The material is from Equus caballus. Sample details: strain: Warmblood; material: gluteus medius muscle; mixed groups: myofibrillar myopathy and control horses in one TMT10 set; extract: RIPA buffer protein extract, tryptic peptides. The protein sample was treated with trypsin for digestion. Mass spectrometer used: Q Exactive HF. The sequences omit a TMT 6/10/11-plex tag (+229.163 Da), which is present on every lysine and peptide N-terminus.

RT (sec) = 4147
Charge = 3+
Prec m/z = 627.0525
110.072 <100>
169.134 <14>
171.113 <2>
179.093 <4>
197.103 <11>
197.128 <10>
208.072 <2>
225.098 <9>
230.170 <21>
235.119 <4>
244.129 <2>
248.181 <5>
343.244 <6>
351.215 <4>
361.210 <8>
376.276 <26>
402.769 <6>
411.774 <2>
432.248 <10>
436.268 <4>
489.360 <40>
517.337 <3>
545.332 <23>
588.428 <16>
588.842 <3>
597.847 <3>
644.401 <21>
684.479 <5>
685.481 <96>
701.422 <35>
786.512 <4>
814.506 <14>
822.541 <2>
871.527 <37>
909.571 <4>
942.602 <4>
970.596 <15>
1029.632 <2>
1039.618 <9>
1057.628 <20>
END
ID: MALVGLGVSHPVLK
Certainty: 99%
Chemical formula: C81[13C]8H153N19[15N]2O20S
Monoisotopic mass: 1878.1531 Da
Precursor error: -9.2 ppm
Share of listed intensity explained: 95%
Measured neutral mass: 1878.136 Da
Residues whose order the peaks leave open: none
Fragment matches:
110.072,imm H
685.481,y4
489.360,y2
871.527,b7
701.422,b5
376.276,y1
545.332,b3
230.170,cleaved tag
644.401,b4
1057.628,b9
588.428,y3
970.596,b8
169.134,int. PV-CO
814.506,b6
197.103,int. SH-CO
432.248,b2
197.128,int. PV
1039.618,b9-H2O
225.098,int. SH
361.210,b1
343.244,y4^2
909.571,y6
786.512,a6
942.602,a8
235.119,int. HP
517.337,a3
588.842,b10-H2O^2
597.847,b10^2
411.774,y5^2
244.129,int. GVS
171.113,int. GL
822.541,y5
1029.632,a9